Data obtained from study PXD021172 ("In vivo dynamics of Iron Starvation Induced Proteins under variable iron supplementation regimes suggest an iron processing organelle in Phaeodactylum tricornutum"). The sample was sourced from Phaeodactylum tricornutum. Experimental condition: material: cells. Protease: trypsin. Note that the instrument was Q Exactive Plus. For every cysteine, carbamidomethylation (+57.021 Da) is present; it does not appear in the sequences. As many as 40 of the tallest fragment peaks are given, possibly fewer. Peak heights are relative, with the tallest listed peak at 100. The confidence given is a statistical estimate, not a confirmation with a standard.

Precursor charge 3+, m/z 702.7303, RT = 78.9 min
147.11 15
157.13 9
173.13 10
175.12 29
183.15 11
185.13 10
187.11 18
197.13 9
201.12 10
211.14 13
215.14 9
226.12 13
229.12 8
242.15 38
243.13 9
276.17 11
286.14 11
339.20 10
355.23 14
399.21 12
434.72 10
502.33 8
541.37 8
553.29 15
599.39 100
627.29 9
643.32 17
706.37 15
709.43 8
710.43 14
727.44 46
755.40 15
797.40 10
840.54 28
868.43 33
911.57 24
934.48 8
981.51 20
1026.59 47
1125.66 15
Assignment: LQIQCPGAIVDAIQPLLTR
Match confidence: 0.99
Modified residues: only the fixed ones; Calculated mass: 2105.1667 Da; Intensity explained: 78%; Bond coverage: 14 of 18; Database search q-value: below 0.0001; Source protein: 116 kDa U5 small nuclear ribonucleoprotein component (PHATRDRAFT_45319, B7FX99); Organism: Phaeodactylum tricornutum; Measured neutral mass: 2105.169 Da; Stretches of unproven order: L1-Q2, Q4-C5, P6-G7
Fragment annotation: {"y1": 175.12, "y2": 276.17, "y4": 502.33, "y5": 599.39, "y6": 727.44, "y7": 840.54, "y8": 911.57, "y9": 1026.59, "y10": 1125.66, "b2": 242.15, "b3": 355.23, "b5": 643.32, "b7": 797.40, "b8": 868.43, "b9": 981.51, "y6-H2O": 709.43, "int. AI-CO": 157.13, "int. PL-CO": 183.15, "int. AI": 185.13, "int. LT-H2O": 197.13, "int. PL": 211.14, "int. LT": 215.14, "int. QP": 226.12, "int. VDA": 286.14, "int. IQP": 339.20, "int. PGAIVD": 553.29}